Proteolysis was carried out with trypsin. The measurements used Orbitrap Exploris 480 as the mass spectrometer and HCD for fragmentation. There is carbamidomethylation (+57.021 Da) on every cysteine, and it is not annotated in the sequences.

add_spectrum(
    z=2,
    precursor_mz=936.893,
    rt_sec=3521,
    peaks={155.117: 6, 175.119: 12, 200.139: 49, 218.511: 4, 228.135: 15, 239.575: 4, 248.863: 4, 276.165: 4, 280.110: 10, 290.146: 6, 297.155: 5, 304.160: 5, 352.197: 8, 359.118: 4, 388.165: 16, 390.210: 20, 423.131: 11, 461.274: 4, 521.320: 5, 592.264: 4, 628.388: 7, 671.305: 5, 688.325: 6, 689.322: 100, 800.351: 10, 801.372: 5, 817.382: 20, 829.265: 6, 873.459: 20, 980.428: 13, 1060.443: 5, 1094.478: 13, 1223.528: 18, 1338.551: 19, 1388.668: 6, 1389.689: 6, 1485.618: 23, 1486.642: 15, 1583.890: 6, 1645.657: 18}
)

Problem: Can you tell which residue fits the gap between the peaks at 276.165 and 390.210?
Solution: Spacing 114.045 -> asparagine (N), residue mass 114.043.

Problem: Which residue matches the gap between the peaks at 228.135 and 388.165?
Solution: For a gap of 160.030, the match is cysteine (C) with carbamidomethylation, with residue mass 160.031.

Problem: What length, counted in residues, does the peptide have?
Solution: 15 residues in total.

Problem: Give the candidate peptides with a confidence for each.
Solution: NICFDENYQPSDNTR
Confidence: firm

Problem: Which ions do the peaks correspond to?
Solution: 175.119 (y(1)), 276.165 (y(2)), 390.210 (y(3)), 592.264 (y(5)), 689.322 (y(6)), 817.382 (y(7)), 980.428 (y(8)), 1094.478 (y(9)), 1223.528 (y(10)), 1338.551 (y(11)), 1485.618 (y(12)), 1645.657 (y(13)), 228.135 (b(2)), 388.165 (b(3)), 671.305 (y(6)-H2O), 800.351 (y(7)-NH3), 200.139 (a(2)), 359.118 (int DEN), 423.131 (int CFD)